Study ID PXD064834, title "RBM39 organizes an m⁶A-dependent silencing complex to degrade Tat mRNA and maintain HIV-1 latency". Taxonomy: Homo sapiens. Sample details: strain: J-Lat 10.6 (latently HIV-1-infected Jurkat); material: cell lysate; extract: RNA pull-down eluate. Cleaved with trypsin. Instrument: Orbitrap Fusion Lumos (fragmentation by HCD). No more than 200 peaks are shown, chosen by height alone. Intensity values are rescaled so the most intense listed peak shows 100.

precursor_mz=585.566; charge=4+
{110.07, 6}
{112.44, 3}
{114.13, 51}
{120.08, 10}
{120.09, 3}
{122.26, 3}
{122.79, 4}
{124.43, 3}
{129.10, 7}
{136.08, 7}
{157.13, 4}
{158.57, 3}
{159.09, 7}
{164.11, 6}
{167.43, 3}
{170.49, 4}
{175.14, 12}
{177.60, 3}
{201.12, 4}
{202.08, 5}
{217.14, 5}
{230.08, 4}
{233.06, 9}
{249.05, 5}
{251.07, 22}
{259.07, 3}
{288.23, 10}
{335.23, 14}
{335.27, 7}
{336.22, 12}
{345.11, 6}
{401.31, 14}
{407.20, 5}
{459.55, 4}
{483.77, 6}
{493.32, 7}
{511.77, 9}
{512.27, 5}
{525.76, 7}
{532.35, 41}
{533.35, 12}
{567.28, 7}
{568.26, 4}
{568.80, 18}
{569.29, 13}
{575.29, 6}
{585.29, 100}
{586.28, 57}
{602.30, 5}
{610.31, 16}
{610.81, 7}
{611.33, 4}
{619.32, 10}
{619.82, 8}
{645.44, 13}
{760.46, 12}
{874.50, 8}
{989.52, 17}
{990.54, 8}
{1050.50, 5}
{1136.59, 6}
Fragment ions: y1 175.14, y2 288.23, y3 401.31, y4 532.35, y5 645.44, y6 760.46, y7 874.50, y8 989.52, b4 493.32, b9^2 511.77, b10 1136.59, b10^2 568.80, b11^2 619.32, y1-H2O 157.13, b11-H2O^2 610.31, a1 114.13, int DN-CO 202.08, int DN 230.08, int DND 345.11, H immonium 110.07, F immonium 120.08, b9^2 13C 512.27, y4 13C 533.35, b10^2 13C 569.29, b11-H2O^2 13C 610.81, b11^2 13C 619.82, y8 13C 990.54
Sequence: (+28.03)-IITHPNFNGNTLDNDIMLIK(+28.03)
Confidence: 90%
Also possible: none found
Mods: dimethylation on the N-terminus and dimethylation on K20; Elemental formula: C105H171N27O31S; Monoisotopic mass: 2338.2355 Da; Share of listed intensity explained: 49%; Bonds covered: 12 of 19; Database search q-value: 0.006; Residues the ladder does not order: I1-H4, P5-G9